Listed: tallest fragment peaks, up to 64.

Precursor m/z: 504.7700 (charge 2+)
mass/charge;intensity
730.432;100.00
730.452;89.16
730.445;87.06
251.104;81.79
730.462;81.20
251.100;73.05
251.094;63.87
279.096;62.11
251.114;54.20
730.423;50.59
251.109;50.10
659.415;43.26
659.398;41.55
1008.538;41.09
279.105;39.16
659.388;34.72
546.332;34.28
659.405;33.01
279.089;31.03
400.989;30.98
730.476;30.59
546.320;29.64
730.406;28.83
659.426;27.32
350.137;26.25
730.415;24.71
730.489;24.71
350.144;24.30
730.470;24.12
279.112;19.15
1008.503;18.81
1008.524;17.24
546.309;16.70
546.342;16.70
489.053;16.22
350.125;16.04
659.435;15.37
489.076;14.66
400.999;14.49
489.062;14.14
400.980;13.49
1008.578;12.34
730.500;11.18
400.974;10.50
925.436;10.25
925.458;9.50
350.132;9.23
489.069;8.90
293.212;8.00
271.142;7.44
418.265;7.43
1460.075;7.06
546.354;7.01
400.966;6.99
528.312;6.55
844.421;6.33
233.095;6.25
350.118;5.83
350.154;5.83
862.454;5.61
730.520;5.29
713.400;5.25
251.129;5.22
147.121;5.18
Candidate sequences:
1. DYALQTAVK - near certain
Explained intensity: 22%; Cleavages seen: 4 of 8; Precursor neutral mass: 1007.525 Da
Fragment ions: 730.445 -> y7 | 251.104 -> a2 | 279.096 -> b2 | 1008.538 -> precursor | 659.405 -> y6 | 546.320 -> y5 | 350.137 -> b3 | 418.265 -> y4 | 528.312 -> y5-H2O | 844.421 -> b8-H2O

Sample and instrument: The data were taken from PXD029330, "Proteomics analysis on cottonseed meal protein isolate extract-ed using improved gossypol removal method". Sample: Gossypium hirsutum. Sample details: material: cottonseed meal protein isolate; treatment: gossypol removal (phosphoric acid in ethanol). Proteolysis: trypsin. Spectrometer: TripleTOF 6600.